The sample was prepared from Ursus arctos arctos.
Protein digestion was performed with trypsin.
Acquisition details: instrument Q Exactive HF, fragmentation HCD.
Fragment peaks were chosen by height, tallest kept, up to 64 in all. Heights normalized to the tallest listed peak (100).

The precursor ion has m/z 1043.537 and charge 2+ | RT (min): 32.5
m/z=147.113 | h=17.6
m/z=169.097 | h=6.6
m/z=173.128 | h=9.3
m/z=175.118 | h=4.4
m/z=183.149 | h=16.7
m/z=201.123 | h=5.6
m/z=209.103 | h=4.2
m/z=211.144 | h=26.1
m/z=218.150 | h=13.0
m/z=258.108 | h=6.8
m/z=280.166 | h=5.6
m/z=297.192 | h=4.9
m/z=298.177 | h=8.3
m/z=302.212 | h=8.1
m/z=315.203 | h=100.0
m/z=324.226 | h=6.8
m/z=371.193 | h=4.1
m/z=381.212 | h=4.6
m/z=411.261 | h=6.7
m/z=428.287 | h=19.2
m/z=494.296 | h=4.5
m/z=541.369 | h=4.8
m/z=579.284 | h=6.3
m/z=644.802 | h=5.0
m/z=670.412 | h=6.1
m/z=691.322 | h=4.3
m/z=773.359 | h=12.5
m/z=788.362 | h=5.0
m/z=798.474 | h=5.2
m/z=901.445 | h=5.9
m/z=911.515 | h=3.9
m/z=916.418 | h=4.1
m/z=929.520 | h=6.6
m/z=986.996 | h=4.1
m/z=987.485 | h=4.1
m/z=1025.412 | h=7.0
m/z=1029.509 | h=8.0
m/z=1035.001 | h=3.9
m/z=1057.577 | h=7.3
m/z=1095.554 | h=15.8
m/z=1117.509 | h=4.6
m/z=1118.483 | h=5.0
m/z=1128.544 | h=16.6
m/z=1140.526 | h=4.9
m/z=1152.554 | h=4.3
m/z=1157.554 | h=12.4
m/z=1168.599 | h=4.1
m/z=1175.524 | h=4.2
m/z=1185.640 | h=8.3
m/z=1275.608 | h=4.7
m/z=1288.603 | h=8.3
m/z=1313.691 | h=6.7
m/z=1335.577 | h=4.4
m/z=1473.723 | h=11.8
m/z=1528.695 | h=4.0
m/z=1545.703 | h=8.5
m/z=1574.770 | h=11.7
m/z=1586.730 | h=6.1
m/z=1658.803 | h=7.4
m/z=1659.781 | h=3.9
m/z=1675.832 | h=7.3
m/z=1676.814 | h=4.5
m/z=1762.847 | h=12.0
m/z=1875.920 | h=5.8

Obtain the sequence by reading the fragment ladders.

Neutral mass 2085.059 Da (precursor m/z 1043.537, 2+).

The y series is read from the C-terminus and starts from water plus a proton (19.018):
y1 147.113: +128.095 = K
y2 218.150: +71.037 = A
y3 315.203: +97.053 = P
y4 428.287: +113.084 = L/I
y5 541.369: +113.082 = L/I
y6 670.412: +129.043 = E
y7 798.474: +128.062 = Q
y8 929.520: +131.046 = M
y9 1057.577: +128.057 = Q
y10 1185.640: +128.063 = Q
y11 1313.691: +128.051 = Q
y12 1473.723: +160.032 = C(+57.02)
y13 1574.770: +101.047 = T
y14 1675.832: +101.062 = T
y15 1762.847: +87.015 = S
y16 1875.920: +113.073 = L/I
Gap from the last y ion to MH+: 210.15 = a mass that would fit L/I + P

b series, N-terminal end first, starting from the mass of a proton (1.007):
b2 211.144: +210.137 = a mass that would fit L/I + P
b3 324.226: +113.082 = L/I
b4 411.261: +87.035 = S
b? 901.445: +490.184 = a stretch of undetermined residues
b? 1029.509: +128.064 = Q
b? 1157.554: +128.045 = Q
b? 1288.603: +131.049 = M
b? 1545.703: +257.100 = a mass that would fit A + W, or C(+57.02) + P, or E + Q
b? 1658.803: +113.100 = L/I

Partial sequence: [gap 210.137]LSTTC(+57.02)QQQMQELLPAK. Leu and Ile weigh the same, so both are written L.

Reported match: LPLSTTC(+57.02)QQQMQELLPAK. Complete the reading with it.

210.137: LP, 210.137 by calculation
Its calculated mass is 2085.060 Da, and the precursor gives 2085.059.

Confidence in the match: firm
Labelled peaks:
  147.113 y(1) +K
  218.150 y(2) +A
  315.203 y(3) +P
  428.287 y(4) +L
  541.369 y(5) +L
  670.412 y(6) +E
  798.474 y(7) +Q
  929.520 y(8) +M
  1057.577 y(9) +Q
  1185.640 y(10) +Q
  1313.691 y(11) +Q
  1473.723 y(12) +C(+57.02)
  1574.770 y(13) +T
  1675.832 y(14) +T
  1762.847 y(15) +S
  1875.920 y(16) +L
  986.996 y(17)^2 +P
  211.144 b(2) +LP
  324.226 b(3) +L
  411.261 b(4) +S
  901.445 b(8)
  1029.509 b(9) +Q
  1157.554 b(10) +Q
  1288.603 b(11) +M
  1545.703 b(13) +QE
  1658.803 b(14) +L
  201.123 y(2)-17
  297.192 y(3)-18
  298.177 y(3)-17
  1168.599 y(10)-17
  494.296 b(5)-18
  1140.526 b(10)-17
  1528.695 b(13)-17
  183.149 a(2)
  169.097 internal PA
  258.108 internal QE
  371.193 internal QEL